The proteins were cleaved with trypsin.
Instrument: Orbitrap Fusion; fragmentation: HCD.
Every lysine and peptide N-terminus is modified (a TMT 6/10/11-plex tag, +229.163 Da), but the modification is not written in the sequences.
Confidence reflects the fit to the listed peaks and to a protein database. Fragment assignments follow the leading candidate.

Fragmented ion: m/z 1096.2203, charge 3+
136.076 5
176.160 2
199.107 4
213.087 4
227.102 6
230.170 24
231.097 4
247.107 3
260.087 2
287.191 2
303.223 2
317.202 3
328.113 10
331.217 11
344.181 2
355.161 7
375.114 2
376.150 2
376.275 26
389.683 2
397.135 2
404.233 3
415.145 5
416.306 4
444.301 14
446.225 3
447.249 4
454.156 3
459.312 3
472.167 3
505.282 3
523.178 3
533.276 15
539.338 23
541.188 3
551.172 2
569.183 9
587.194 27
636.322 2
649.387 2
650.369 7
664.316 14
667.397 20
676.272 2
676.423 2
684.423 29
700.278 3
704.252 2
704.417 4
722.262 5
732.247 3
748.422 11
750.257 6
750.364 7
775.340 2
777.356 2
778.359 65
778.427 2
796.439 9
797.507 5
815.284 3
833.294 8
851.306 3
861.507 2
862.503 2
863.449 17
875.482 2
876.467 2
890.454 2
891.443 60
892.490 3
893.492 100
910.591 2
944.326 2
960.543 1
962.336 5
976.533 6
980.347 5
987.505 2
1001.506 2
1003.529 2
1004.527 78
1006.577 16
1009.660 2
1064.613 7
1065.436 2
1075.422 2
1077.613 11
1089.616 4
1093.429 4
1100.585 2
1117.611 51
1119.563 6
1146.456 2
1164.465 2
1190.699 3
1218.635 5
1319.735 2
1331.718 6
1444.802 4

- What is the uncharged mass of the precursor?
  Result 3285.639 Da; calc: (m/z − 1.00728) × 3.

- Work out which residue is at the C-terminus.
  K (lysine).

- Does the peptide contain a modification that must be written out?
  No modification to report.

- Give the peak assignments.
  376.275 y1 +K, 539.338 y2 +Y, 667.397 y3 +Q, 796.439 y4 +E, 893.492 y5 +P, 447.249 y5++, 1006.577 y6 +L, 1077.613 y7 +A, 1190.699 y8 +L, 1319.735 y9 +E, 317.202 b1 +S, 404.233 b2 +S, 533.276 b3 +E, 664.316 b4 +M, 778.359 b5 +N, 891.443 b6 +I, 1004.527 b7 +L, 1117.611 b8 +L, 649.387 y3-H2O, 650.369 y3-NH3, 778.427 y4-H2O, 875.482 y5-H2O, 876.467 y5-NH3, 987.505 b7-NH3, 1100.585 b8-NH3, 505.282 a3, 636.322 a4, 750.364 a5, 863.449 a6, 976.533 a7, 1089.616 a8, 199.107 int PE-CO, 213.087 int PD, 227.102 int PE, 231.097 int TE, 260.087 int DSG, 328.113 int PDD, 344.181 int TEL, 355.161 int PEQ, 375.114 int DDSG, 415.145 int PDDS, 472.167 int PDDSG, 587.194 int PDDSGD, 136.076 imm Y, 230.170 intact tag

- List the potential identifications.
  SSEMNILLPDDSGDYTELALPEQYK
Assignment confidence: 0.99
Runners-up: nothing close
Probable second peptide in the scan: TLPYWNDVIIPQM(+15.99)K (2+), giving 444.301 b2, 704.417 b4, 748.422 y4, 861.507 y5, 1119.563 b7, 1218.635 b8, 1331.718 b9, 1444.802 b10